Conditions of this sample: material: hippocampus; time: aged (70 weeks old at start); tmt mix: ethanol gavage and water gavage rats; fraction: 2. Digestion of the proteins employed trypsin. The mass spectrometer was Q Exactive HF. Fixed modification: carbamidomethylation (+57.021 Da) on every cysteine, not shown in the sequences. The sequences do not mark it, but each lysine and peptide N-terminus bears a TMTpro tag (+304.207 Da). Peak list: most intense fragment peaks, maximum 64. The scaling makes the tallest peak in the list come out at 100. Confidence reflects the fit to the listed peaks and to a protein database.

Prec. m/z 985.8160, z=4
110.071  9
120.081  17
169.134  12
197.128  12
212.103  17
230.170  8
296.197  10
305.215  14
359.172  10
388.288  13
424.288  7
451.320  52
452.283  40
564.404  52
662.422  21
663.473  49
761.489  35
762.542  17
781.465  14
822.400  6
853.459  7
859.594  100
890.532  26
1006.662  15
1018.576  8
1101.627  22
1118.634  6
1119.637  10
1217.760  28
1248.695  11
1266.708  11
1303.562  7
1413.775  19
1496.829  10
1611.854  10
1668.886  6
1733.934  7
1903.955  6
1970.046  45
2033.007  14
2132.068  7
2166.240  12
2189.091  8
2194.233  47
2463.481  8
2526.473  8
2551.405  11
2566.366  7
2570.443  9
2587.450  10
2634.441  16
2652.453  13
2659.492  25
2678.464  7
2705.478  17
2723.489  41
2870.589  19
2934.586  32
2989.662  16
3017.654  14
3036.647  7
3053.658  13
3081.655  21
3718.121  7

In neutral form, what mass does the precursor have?
With 1.00728 as the proton mass, (m/z − 1.00728) × 4 = 3939.235 Da.

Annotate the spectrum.
y1 = 451.320; y2 = 564.404; y3 = 663.473; y4 = 762.542; y5 = 859.594; y6 = 1006.662; y8 = 1217.760; b1 = 452.283; b3 = 662.422; b4 = 761.489; b5 = 890.532; b7 = 1119.637; b8 = 1266.708; b9 = 1413.775; b13 = 2194.233; b16 = 2551.405; b17 = 2652.453; b18 = 2723.489; b20 = 2934.586; b21 = 3081.655; y17-CH4SO = 2463.481; b7-H2O = 1101.627; b8-H2O = 1248.695; b17-H2O = 2634.441; b18-CH4SO = 2659.492; b18-H2O = 2705.478; b20-CH4SO = 2870.589; b21-CH4SO = 3017.654; a1 = 424.288; a13 = 2166.240; a21 = 3053.658; internal-PV-CO = 169.134; internal-PV = 197.128; internal-PN = 212.103; internal-PVV = 296.197; internal-FPN = 359.172; internal-PNHK = 781.465; imm. H = 110.071; imm. F = 120.081; tag ion = 305.215

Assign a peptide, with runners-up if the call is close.
FPLVEQTFFPNHKPM[+15.9949]LTAPNFPVVIK
Confidence: very strong

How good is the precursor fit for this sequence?
Error +1.1 ppm vs. calculated m/z 985.8149.

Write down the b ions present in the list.
b1, b3, b4, b5, b7, b8, b9, b13, b16, b17, b18, b20 and b21.